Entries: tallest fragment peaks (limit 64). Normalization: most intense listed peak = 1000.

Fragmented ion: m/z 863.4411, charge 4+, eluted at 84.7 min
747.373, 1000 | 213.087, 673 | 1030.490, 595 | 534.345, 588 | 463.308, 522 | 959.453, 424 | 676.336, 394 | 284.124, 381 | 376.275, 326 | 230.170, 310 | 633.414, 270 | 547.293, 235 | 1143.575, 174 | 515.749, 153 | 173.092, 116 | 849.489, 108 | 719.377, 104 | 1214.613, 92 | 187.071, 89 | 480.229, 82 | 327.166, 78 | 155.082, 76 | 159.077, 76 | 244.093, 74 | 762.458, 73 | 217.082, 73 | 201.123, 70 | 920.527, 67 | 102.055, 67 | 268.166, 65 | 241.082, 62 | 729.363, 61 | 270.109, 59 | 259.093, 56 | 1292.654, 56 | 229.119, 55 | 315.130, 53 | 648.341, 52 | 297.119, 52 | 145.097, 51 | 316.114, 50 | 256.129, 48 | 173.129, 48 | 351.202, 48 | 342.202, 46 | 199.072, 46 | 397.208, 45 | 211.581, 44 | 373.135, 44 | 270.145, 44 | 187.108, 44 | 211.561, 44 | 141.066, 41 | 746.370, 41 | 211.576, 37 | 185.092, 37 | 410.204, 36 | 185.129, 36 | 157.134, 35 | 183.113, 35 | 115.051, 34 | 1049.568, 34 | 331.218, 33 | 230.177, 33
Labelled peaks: 747.373 is b5, 213.087 is int PD, 1030.490 is b8, 534.345 is y3, 463.308 is y2, 959.453 is b7, 676.336 is b4, 284.124 is int APD, 376.275 is y1, 230.170 is intact tag, 633.414 is y4, 547.293 is b3, 1143.575 is b9, 173.092 is int AT, 849.489 is y6, 719.377 is a5, 1214.613 is b10, 187.071 is int DA, 155.082 is int AT-18, 159.077 is int TG, 244.093 is int GGE, 762.458 is y5, 217.082 is int TD, 201.123 is int SI, 920.527 is y7, 102.055 is immonium E, 241.082 is int EE-18, 729.363 is b5-18, 259.093 is int EE, 1292.654 is y11, 229.119 is int ID, 648.341 is a4, 145.097 is int AT-28, 316.114 is int DEA, 173.129 is int SI-28, 342.202 is int IID, 199.072 is int TD-18, 397.208 is int PDAL, 373.135 is int GGEE, 141.066 is int TG-18, 185.092 is int PD-28, 185.129 is int AL, 157.134 is int AL-28, 183.113 is int SI-18, 115.051 is int GG, 1049.568 is y8, 331.218 is b1
Call: (+229.16)-TTDEAPDALATATGSSIIDVGGEEASEVASK(+229.16)
How sure: 99%
Could also be: none
Formula: C139[13C]8H242N34[15N]2O58
Intensity explained: 89%
Backbone bonds with an ion: 17 of 30
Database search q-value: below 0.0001
Measured neutral mass: 3449.735 Da

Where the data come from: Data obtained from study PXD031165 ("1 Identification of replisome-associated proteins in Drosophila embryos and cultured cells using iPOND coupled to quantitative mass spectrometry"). In terms of species, the sample is from Drosophila melanogaster. Conditions of this sample: material: whole embryos; time: 3-5 h after egg laying (post-MZT); extract: iPOND streptavidin pull-down of EdU-labelled nascent chromatin; multiplexed conditions: EdU pulse and thymidine chase replicates. Digestion was done with trypsin. Fragmentation method: HCD.